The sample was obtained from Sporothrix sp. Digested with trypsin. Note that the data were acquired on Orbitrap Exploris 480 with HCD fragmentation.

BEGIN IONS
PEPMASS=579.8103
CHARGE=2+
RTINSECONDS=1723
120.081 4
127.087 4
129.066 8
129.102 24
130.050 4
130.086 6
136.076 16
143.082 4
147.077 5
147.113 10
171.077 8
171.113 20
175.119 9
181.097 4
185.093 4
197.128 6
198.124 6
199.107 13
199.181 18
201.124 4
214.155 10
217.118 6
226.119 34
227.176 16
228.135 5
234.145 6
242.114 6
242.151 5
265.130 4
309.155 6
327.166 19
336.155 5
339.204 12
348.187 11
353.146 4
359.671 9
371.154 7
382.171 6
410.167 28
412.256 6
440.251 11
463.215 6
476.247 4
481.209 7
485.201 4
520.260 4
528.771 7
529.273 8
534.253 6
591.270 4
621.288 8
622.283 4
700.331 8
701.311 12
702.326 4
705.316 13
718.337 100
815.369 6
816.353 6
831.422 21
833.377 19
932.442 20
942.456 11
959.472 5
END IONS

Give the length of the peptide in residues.
The peptide is 10 residues long.

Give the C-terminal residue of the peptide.
R (arginine).

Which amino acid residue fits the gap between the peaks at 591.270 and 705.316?
A difference of 114.046 is observed; it matches asparagine (N), residue mass 114.043.

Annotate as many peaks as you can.
175.119 y1 | 476.247 y4 | 591.270 y5 | 705.316 y6 | 833.377 y7 | 932.442 y8 | 227.176 b2 | 815.369 y7-H2O | 816.353 y7-NH3 | 199.181 a2

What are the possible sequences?
- LLVQNDEATR (0.99)

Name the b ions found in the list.
b2.

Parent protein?
Pumilio y domain member 6 (puf6, A0ABP0DEX8, Sporothrix epigloea), residues 169 to 178.

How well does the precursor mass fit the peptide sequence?
A theoretical m/z of 579.8093 puts the error at +1.7 ppm.